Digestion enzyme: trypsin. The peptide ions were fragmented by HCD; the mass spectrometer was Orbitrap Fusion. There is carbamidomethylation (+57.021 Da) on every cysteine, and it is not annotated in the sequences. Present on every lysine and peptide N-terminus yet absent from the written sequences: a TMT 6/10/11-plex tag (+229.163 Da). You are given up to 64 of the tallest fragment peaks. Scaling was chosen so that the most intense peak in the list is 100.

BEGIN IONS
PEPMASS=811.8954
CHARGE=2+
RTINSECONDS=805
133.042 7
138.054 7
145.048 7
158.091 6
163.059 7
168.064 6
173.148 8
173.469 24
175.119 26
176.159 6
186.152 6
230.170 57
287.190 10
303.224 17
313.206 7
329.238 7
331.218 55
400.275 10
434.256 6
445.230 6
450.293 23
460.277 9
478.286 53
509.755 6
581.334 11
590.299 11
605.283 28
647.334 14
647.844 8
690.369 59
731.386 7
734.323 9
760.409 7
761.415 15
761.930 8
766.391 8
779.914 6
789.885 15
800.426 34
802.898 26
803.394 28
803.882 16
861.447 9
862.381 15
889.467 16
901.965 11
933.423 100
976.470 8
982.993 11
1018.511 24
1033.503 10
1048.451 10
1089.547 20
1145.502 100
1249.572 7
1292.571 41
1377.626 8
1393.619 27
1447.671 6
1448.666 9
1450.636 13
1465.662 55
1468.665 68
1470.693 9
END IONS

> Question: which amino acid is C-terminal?
Arginine (R)

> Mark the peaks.
| m/z | ion |
|---|---|
| 133.042 | imm(C(cam)) |
| 158.091 | y(1)-NH3 |
| 175.119 | y(1) |
| 230.170 | whole tag |
| 303.224 | a(1) |
| 331.218 | b(1) |
| 450.293 | a(2) |
| 460.277 | b(2)-H2O |
| 478.286 | b(2) |
| 605.283 | y(5) |
| 690.369 | b(4) |
| 734.323 | y(6) |
| 761.415 | b(5) |
| 802.898 | p-H2O++ |
| 803.394 | p-H2O++ iso1 |
| 862.381 | y(7) |
| 889.467 | b(6) |
| 933.423 | y(8) |
| 1018.511 | b(7) |
| 1048.451 | y(9) |
| 1089.547 | b(8) |
| 1145.502 | y(10) |
| 1249.572 | b(9) |
| 1292.571 | y(11) |
| 1377.626 | b(10) |
| 1448.666 | b(11) |

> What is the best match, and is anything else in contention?
TFPDAQEACQAR (0.99)
Probable co-eluting peptide: ASSDAVTDGCAALR (2+), giving b(4) 590.299, y(6) 647.334, b(6) 760.409, b(7) 861.447, b(9) 1033.503